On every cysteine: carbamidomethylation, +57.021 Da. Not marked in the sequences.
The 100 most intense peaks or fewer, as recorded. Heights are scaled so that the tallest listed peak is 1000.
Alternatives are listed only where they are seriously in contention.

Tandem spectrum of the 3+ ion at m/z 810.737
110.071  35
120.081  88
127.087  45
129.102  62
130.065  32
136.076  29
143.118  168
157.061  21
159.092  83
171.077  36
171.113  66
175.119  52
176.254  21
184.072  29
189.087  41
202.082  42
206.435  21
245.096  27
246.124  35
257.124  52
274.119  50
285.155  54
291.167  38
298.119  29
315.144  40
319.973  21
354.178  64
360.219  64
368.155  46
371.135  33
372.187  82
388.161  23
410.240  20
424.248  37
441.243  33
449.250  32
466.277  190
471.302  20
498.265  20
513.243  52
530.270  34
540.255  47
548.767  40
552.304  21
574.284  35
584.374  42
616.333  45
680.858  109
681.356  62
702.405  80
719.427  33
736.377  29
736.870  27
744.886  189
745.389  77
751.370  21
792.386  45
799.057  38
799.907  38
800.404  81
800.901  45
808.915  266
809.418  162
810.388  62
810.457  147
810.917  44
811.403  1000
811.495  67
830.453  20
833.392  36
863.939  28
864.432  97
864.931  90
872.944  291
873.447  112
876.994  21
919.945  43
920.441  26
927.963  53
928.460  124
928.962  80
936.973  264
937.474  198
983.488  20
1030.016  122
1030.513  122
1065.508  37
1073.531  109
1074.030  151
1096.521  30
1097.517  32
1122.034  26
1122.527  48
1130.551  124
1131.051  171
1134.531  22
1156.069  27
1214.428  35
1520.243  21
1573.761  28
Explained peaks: 872.94 y14^2, 808.92 y13^2, 936.97 y15^2, 937.47 y15^2 iso1, 466.28 y4, 744.89 y12^2, 1131.05 y18^2 iso1, 143.12 a2, 809.42 y13^2 iso1, 1074.03 y17^2 iso1, 928.46 y15-NH3^2, 1130.55 y18^2, 1030.02 y16^2, 1030.51 y16^2 iso1, 873.45 y14^2 iso1, 1073.53 y17^2, 680.86 y11^2, 864.43 y14-NH3^2, 864.93 y14-NH3^2 iso1, 159.09 immonium W, 372.19 b4, 800.40 y13-NH3^2, 928.96 y15-NH3^2 iso1, 702.41 y6-NH3, 745.39 y12^2 iso1, 171.11 b2, 360.22 y6^2, 354.18 b4-H2O, 681.36 y11^2 iso1, 285.16 b3, 513.24 internal QQQQ, 257.12 internal QQ, 175.12 y1, 274.12 internal SW, 1122.53 y18-NH3^2 iso1, 540.26 b5-H2O, 800.90 y13-NH3^2 iso1, 616.33 y10^2, 202.08 internal NS, 315.14 internal WQ, 424.25 y7^2, 246.12 internal SW-CO, 719.43 y6, 449.25 y4-NH3, 736.38 y12-NH3^2, 184.07 internal NS-H2O, 1122.03 y18-NH3^2, 388.16 internal NSW, 552.30 y9^2
Top hit: GLNSWQQQQQ(deam)QQQQPRPPPR (0.80); GLNSWQQQQQQ(deam)QQQPRPPPR (0.10)
From protein: Tensin-1 (TNS1, Q9HBL0)

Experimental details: The biological material was derived from Homo sapiens. Conditions of this sample: clinical group: histologically normal; time: adult; material: gallbladder; extract: basic reversed-phase peptide fractionation; method: basic reversed-phase fractionation, LTQ Orbitrap Elite; fraction: 03. Protein digestion was performed with trypsin. Fragmentation type: HCD.